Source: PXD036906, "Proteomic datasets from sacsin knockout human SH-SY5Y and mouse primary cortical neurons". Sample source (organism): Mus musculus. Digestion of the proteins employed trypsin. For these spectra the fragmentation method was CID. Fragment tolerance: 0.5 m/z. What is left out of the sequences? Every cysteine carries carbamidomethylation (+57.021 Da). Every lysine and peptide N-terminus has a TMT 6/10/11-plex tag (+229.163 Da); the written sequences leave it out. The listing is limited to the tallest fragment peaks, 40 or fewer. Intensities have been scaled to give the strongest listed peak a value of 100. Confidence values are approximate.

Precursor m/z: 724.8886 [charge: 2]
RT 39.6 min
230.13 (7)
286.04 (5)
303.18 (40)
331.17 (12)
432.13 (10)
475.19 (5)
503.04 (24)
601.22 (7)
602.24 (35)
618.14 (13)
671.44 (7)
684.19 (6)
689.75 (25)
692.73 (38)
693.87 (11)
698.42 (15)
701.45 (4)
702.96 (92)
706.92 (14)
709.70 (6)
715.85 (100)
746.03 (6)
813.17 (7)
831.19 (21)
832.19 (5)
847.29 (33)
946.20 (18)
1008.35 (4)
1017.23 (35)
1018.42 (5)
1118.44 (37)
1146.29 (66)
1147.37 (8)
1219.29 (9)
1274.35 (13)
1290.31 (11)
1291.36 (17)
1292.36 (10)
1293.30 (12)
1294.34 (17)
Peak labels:
618.14 y4
746.03 y5 +Q
847.29 y6 +T
946.20 y7 +V
1017.23 y8 +A
1118.44 y9 +T
331.17 b1 +T
503.04 b3 +TA
602.24 b4 +V
702.96 b5 +T
831.19 b6 +Q
1146.29 b8 +WE
1274.35 b9 +Q
286.04 y2-NH3
601.22 y4-NH3
813.17 b6-H2O
475.19 a3
303.18 y2 or a1
432.13 b2 or y3
715.85 prec-H2O 2+
832.19 b6 M+1
1018.42 y8 M+1
1147.37 b8 M+1
Assignment: TTAVTQWEQR
Reliability: 99%
Mods: only the fixed ones
Elemental formula: C60[13C]4H102N17[15N]O20
Theoretical neutral mass: 1447.7622 Da
Precursor mass error: +0.3 ppm
Backbone bonds with an ion: 8 of 9
Protein match: Mediator of RNA polymerase II transcription subunit 16 (Med16, Q6PGF3)